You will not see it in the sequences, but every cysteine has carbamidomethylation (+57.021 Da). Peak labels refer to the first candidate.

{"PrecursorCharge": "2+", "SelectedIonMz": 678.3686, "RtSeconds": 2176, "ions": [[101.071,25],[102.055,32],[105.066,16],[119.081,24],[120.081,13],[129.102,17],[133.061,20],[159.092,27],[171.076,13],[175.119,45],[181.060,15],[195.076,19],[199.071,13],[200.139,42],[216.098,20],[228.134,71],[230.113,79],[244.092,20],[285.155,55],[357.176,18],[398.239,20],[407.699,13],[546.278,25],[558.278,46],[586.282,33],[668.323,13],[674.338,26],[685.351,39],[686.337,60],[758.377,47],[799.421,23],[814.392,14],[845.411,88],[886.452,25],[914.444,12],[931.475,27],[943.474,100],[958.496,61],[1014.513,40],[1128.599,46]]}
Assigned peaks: 175.119 is y1, 758.377 is y6, 845.411 is y7, 958.496 is y8, 1128.599 is y10, 228.134 is b2, 285.155 is b3, 398.239 is b4, 200.139 is a2, 101.071 is immonium Q, 102.055 is immonium E
Leading candidate: NLGLISPTEQQR
Chance of being right: 0.99
Mods: none; Elemental formula: C57H98N18O20; Monoisotopic mass: 1354.7205 Da; Precursor error: +1.6 ppm; Backbone bonds with an ion: 6 of 11; Source protein: Possible molybdopterin biosynthesis protein MoeW (moeW, P95234); Organism: Mycobacterium tuberculosis

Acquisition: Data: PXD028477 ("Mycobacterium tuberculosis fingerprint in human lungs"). Organisms in this study: Homo sapiens and Mycobacterium tuberculosis H37Rv. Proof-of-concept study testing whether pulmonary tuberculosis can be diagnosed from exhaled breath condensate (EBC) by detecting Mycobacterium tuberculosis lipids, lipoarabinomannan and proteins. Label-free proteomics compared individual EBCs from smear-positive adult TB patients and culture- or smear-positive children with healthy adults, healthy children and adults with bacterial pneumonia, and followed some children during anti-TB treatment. The sample: material: exhaled breath condensate; extract: total protein, trypsin digest. Proteins were proteolysed with trypsin. The instrument used was Q Exactive HF-X.